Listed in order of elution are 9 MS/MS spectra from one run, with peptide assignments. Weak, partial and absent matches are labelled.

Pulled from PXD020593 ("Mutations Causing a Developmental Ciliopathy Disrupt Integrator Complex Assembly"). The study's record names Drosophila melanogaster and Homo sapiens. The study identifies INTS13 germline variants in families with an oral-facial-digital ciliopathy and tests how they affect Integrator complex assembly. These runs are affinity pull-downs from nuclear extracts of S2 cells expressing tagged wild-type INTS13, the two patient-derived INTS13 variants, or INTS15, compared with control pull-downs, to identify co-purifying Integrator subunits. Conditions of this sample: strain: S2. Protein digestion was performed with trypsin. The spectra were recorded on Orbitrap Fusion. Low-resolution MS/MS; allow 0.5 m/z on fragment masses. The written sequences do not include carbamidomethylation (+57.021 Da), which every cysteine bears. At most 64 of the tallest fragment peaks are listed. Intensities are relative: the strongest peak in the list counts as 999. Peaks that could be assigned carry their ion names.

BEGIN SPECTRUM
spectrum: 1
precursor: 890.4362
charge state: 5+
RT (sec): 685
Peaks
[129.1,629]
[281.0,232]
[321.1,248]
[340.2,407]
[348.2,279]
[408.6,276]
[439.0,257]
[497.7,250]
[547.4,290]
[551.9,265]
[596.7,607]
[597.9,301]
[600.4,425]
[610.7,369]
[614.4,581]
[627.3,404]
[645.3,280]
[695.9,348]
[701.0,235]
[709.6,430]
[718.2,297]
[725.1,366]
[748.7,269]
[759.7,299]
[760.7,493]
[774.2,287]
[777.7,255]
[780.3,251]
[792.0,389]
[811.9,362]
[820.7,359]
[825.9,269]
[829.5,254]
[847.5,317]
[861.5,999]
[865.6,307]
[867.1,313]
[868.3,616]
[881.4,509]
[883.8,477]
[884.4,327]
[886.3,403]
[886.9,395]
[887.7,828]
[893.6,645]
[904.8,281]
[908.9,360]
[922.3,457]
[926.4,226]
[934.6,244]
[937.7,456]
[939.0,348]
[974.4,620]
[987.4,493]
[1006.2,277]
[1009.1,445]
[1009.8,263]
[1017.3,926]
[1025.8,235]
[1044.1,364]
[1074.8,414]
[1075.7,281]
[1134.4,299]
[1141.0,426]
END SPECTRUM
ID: not identified

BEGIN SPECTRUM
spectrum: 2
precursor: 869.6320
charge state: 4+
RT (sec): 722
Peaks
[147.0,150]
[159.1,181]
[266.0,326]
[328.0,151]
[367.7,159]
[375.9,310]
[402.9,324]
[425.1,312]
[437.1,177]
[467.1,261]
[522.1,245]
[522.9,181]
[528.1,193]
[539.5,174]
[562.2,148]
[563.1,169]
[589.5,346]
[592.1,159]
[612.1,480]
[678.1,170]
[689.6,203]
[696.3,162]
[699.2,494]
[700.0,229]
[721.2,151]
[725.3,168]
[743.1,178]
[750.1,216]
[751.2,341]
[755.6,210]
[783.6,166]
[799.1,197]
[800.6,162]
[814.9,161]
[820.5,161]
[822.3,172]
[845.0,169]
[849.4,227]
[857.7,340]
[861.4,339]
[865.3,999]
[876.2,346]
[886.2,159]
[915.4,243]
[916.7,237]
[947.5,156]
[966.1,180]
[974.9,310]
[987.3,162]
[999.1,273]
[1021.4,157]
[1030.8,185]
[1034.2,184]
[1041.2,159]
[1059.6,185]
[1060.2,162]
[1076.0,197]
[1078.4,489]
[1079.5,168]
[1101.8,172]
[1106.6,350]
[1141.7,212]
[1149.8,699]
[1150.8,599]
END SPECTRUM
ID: not identified

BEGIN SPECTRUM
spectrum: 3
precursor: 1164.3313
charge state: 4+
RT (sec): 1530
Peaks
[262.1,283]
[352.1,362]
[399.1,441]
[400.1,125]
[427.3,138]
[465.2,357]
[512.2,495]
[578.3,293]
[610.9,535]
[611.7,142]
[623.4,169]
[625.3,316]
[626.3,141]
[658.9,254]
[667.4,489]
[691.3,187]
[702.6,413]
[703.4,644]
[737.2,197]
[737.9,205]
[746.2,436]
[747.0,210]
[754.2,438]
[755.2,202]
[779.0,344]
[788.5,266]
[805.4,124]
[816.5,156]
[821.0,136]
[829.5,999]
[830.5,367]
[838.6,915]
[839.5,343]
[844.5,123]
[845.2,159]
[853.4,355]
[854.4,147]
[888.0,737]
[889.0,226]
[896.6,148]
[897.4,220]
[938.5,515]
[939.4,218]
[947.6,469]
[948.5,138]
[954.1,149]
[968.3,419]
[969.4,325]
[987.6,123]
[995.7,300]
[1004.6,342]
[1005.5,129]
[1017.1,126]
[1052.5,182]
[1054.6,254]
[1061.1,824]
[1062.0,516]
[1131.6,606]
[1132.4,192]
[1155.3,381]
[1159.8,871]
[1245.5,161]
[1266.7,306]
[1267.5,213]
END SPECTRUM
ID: no reliable match

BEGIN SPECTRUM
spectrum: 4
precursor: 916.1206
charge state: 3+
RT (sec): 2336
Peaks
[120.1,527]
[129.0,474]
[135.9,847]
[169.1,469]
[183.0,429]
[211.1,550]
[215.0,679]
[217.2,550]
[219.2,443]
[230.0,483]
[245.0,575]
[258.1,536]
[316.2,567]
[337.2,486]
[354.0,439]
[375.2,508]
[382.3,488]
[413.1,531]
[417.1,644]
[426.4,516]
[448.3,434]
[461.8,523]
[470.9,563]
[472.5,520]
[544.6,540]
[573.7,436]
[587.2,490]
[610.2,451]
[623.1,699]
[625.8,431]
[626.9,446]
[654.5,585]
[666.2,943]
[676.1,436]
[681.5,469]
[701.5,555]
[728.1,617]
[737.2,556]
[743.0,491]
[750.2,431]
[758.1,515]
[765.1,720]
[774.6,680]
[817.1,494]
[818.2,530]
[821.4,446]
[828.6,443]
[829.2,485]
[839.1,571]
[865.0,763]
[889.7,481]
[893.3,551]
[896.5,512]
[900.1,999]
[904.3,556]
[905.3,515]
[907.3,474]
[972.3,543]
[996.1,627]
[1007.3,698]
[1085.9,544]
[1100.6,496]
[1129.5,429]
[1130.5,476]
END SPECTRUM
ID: no peptide assigned

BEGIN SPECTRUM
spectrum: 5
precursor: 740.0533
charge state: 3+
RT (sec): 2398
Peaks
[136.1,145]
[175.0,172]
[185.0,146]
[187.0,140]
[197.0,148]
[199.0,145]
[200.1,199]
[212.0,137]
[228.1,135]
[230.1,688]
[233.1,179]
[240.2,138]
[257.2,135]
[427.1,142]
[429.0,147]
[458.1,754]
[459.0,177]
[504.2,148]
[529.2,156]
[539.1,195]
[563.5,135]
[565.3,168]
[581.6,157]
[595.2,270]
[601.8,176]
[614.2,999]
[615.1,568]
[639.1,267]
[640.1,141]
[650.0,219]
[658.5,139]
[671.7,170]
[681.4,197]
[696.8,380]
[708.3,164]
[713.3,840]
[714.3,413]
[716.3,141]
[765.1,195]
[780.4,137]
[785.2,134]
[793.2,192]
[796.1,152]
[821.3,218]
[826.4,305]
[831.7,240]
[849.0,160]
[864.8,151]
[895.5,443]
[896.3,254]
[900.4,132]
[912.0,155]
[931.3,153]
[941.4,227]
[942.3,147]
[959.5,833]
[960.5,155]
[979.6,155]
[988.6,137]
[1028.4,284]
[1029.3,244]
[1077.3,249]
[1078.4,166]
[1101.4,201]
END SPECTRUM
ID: none found

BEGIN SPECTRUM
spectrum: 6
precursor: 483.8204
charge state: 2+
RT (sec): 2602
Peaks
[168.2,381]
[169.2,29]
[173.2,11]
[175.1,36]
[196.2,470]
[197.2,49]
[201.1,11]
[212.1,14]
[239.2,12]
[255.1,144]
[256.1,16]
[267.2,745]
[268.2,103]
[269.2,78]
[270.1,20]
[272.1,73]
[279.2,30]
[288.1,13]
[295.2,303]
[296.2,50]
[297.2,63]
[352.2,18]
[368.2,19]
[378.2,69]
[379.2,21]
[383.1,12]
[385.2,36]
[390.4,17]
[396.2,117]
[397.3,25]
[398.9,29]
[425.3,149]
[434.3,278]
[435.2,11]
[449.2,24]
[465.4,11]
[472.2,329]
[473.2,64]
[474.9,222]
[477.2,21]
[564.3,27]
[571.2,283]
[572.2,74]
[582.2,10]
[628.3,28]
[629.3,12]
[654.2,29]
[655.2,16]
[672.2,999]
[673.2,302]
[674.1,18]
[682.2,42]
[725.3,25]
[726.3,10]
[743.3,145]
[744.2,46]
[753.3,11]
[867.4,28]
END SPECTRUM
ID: no reliable match

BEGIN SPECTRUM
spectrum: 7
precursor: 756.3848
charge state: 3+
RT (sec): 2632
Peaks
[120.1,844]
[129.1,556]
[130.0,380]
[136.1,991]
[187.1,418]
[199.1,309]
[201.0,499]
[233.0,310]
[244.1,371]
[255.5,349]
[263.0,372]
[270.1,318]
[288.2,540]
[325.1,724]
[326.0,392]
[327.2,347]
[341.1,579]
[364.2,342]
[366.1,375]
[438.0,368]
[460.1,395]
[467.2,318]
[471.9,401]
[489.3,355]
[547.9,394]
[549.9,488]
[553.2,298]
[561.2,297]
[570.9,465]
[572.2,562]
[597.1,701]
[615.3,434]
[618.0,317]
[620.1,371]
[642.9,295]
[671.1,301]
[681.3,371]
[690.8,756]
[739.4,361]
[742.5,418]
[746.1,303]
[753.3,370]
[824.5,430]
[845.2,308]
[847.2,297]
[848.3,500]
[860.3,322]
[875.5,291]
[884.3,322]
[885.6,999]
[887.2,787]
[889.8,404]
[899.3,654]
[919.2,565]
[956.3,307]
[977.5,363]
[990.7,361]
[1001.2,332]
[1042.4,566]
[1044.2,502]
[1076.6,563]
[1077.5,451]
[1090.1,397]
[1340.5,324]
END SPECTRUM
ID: no reliable match

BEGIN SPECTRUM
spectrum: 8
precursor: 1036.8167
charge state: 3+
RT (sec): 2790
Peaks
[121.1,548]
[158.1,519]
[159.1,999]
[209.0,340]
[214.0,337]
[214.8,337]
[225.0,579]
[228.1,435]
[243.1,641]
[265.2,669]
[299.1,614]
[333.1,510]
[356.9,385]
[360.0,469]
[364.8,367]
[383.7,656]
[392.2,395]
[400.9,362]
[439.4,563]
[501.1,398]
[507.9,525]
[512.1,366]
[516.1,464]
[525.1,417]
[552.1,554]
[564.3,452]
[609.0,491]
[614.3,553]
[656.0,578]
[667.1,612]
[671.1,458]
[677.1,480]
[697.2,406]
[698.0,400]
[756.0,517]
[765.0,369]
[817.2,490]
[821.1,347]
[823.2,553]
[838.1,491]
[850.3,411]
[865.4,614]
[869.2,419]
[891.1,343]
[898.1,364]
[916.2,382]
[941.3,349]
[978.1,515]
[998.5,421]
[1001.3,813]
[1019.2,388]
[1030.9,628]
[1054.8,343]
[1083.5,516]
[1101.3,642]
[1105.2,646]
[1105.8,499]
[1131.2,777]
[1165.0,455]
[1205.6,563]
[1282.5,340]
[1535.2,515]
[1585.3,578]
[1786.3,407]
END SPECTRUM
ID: not identified

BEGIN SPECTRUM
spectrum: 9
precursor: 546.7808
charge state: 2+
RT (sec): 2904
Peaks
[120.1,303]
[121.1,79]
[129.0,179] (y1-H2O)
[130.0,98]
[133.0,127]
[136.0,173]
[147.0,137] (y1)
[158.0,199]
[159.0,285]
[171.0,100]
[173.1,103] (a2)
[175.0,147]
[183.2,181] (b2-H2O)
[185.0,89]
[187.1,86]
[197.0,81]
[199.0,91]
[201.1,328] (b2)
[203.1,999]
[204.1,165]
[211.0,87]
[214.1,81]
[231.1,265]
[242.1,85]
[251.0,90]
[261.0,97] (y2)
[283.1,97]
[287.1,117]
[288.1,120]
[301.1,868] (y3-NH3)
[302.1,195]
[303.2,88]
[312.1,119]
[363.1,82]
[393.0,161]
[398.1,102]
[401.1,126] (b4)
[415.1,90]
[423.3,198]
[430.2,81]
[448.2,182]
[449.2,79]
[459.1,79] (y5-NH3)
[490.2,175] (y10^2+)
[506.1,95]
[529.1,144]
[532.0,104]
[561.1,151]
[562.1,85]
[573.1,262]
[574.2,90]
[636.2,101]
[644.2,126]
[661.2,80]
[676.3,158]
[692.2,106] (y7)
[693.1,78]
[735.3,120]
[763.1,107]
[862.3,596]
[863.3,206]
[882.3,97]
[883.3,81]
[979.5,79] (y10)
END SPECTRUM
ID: LSTVTDASGNK - likely